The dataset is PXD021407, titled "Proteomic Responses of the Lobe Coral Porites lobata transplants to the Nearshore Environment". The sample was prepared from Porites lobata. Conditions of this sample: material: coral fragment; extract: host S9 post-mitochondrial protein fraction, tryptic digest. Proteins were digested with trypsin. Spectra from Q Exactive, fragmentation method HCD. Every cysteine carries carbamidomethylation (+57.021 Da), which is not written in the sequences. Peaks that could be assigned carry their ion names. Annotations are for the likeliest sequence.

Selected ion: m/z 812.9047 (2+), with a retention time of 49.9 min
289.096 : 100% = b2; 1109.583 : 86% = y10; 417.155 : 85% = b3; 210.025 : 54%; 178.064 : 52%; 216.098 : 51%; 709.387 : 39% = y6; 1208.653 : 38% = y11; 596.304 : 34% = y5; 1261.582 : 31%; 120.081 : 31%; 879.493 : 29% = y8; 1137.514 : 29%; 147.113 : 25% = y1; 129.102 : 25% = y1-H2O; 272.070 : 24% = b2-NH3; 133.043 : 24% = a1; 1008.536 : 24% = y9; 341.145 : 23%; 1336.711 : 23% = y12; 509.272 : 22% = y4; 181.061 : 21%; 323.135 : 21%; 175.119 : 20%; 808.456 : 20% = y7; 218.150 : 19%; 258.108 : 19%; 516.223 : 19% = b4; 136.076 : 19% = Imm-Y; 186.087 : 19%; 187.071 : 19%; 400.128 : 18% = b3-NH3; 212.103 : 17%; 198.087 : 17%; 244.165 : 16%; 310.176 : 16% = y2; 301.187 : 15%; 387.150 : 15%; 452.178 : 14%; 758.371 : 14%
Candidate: CQQVTEAVLSAQYK
P(correct): 0.99
Formula: C69H113N19O24S
Calculated monoisotopic mass: 1623.7927 Da
Mass error: +1.3 ppm
Explained intensity: 56%
Backbone bonds with an ion: 11 of 13
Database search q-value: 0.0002
Protein's organism: Porites lobata
Observed mass: 1623.795 Da